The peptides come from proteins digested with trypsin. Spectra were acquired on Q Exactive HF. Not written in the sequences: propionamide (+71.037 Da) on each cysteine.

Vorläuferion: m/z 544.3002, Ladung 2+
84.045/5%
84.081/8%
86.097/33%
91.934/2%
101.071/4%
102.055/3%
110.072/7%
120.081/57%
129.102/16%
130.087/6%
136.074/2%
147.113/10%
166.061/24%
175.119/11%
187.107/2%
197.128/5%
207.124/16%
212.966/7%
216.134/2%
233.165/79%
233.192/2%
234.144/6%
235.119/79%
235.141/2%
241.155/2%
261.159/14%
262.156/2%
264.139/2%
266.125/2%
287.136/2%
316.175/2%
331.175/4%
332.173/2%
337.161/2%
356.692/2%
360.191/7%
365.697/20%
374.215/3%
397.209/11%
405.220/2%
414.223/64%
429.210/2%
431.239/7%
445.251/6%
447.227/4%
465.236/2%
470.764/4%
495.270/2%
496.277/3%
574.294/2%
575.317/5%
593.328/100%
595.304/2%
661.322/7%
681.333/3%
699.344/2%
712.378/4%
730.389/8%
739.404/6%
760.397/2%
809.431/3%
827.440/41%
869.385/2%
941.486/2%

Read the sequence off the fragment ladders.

Precursor m/z 544.3002, charge 2+, neutral mass 1086.586 Da.

y ions, from the C-terminus, starting at water plus a proton (19.018):
y1 147.113: +128.095 = K
y2 234.144: +87.031 = S
y3 397.209: +163.065 = Y
y4 496.277: +99.068 = V
y5 593.328: +97.051 = P
y6 730.389: +137.061 = H
y7 827.440: +97.051 = P
Last y -> MH+ (whole peptide): 260.15 = a gap that may be F + L/I (this step gives no order)

b fragments, read from the N-terminus, starting with one proton (1.007):
b2 261.159: +260.152 = a gap that may be F + L/I (this step gives no order)
b4 495.270: +234.111 = a gap that may be A + Y, or F + S, or H + P (this step gives no order)
b ion 941.486: +446.216 = an open gap
What is left from the last b ion to MH+ less water: 128.10 = K

The steps fix [260.152 Da]PHPVYSK, where a mass stands for residues that they leave open.

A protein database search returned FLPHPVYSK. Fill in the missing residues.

260.152: FL, 260.152 by calculation
Total: 1086.586 Da calculated, 1086.586 Da from the precursor.

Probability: 0.99
Ions assigned: 84.081 K-NH3 immonium | 86.097 L/I immonium | 110.072 H immonium | 120.081 F immonium | 129.102 y1-H2O+ | 130.087 y1-NH3+ | 136.074 Y immonium | 147.113 y1+ | 197.128 PV internal | 207.124 PH-CO internal | 216.134 y2-H2O+ | 233.165 a2+ | 234.144 y2+ | 235.119 PH internal | 261.159 b2+ | 332.173 PHP internal | 356.692 y6-H2O++ | 360.191 PVY internal | 365.697 y6++ | 397.209 y3+ | 405.220 y7-H2O++ | 414.223 y7++ | 431.239 PHPV internal | 447.227 PVYS internal | 470.764 y8++ | 495.270 b4+ | 496.277 y4+ | 575.317 y5-H2O+ | 593.328 y5+ | 681.333 PHPVYS internal | 712.378 y6-H2O+ | 730.389 y6+ | 809.431 y7-H2O+ | 827.440 y7+ | 941.486 b8+
Apparently also in the isolation window: GAHAAFQADVSEAGAAR (3+), giving 175.119 y1+ | 266.125 b3+ | 337.161 b4+ | 374.215 y4+ | 445.251 y5+ | 574.294 y6+ | 661.322 y7+ | 760.397 y8+ | 869.385 b9+